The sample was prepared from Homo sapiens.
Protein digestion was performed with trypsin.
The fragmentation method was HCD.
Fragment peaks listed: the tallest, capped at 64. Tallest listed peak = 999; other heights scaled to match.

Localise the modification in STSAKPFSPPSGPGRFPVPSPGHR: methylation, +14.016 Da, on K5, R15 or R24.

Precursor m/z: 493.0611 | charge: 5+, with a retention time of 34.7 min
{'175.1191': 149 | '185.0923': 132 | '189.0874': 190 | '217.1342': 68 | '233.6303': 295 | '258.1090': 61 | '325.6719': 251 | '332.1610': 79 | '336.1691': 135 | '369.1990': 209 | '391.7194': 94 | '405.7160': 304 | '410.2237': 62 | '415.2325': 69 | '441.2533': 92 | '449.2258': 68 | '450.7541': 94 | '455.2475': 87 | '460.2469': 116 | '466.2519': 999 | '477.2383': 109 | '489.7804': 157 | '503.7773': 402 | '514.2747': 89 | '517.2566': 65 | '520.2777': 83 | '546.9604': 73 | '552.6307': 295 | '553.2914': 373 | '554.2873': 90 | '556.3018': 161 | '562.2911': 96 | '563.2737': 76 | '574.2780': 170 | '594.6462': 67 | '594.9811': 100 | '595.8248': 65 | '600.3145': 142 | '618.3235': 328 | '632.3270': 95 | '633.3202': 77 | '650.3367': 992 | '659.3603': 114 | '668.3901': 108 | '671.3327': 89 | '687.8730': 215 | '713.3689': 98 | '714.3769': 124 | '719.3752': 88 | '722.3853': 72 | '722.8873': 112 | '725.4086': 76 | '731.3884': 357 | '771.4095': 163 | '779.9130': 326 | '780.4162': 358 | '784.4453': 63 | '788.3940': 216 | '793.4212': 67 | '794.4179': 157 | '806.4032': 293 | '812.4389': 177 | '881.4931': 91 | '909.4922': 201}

Judged by y4^2 at 233.6303, y4 at 466.2519 and y6 at 650.3367, the fit is to R15 and not to R24. It is R15, and not K5, that fits y16^3 at 552.6307, y15^2 at 779.9130 and b8 at 806.4032. The residue carrying it is R15: STSAKPFSPPSGPGR[+14.0157]FPVPSPGHR.

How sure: 99%
Annotation: 175.12 y1, 369.20 y3, 466.25 y4, 233.63 y4^2, 650.34 y6, 325.67 y6^2, 659.36 y12^2, 687.87 y13^2, 731.39 y14^2, 779.91 y15^2, 520.28 y15^3, 552.63 y16^3, 189.09 b2, 719.38 b7, 806.40 b8, 449.23 y4-NH3, 632.33 y6-H2O, 722.39 y14-H2O^2, 771.41 y15-NH3^2, 258.11 b3-H2O, 554.29 b6-H2O, 788.39 b8-H2O, 185.09 int(SP), 332.16 int(PFS), 668.39 int(PGR[+14.0157]FPV), 722.89 y14-H2O^2+i, 780.42 y15^2+i